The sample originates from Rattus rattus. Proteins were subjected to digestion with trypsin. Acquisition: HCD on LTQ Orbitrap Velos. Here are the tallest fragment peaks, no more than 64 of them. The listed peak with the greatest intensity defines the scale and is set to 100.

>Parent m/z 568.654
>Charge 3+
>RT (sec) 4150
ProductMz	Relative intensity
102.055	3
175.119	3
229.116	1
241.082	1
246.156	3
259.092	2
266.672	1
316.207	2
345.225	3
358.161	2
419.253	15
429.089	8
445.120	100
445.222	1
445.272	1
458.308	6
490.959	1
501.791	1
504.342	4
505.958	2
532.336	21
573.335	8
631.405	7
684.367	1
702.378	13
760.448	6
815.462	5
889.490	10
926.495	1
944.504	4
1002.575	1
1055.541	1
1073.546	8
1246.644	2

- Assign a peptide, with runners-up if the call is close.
  (itraq8)-NIVEEIEDLVAR
Estimated confidence: 99%
Other candidates: none close

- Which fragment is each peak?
  immonium E: 102.06
y1: 175.12
int. VE: 229.12
int. EE-H2O: 241.08
y2: 246.16
int. EE: 259.09
y3: 345.23
int. VEE: 358.16
b1: 419.25
y4: 458.31
a2: 504.34
b2: 532.34
y5: 573.34
b3: 631.41
y6-H2O: 684.37
y6: 702.38
b4: 760.45
y7: 815.46
b5: 889.49
y8-H2O: 926.50
y8: 944.50
b6: 1002.58
y9-H2O: 1055.54
y9: 1073.55
b8: 1246.64

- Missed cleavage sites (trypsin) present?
  Missed sites: 0.